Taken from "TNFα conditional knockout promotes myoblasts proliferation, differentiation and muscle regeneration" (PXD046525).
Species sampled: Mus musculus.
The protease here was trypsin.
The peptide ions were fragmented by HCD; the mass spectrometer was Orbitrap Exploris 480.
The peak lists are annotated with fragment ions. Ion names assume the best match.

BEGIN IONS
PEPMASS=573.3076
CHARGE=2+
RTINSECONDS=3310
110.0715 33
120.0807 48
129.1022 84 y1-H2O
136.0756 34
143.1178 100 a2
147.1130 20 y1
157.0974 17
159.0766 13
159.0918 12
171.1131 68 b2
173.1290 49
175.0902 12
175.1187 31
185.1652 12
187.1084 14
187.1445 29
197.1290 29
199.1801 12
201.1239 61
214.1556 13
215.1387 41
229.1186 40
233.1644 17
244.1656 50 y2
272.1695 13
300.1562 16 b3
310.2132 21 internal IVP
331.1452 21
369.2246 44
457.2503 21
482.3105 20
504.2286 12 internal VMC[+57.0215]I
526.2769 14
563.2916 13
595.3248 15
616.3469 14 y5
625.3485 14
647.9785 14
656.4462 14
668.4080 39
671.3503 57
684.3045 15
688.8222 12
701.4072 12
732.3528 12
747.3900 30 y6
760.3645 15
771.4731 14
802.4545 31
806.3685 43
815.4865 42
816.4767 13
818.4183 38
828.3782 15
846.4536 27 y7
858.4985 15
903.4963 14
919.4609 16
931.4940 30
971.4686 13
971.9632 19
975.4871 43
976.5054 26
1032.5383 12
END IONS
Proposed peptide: AVEVMC[+57.0215]IVPK (high, 99%)
Molecular formula: C50H88N12O14S2 | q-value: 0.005 | Protein: Triple functional domain protein (Trio, Q0KL02) | Location: 2131-2140 | Residues the ladder does not order: A1-V2, C6-V8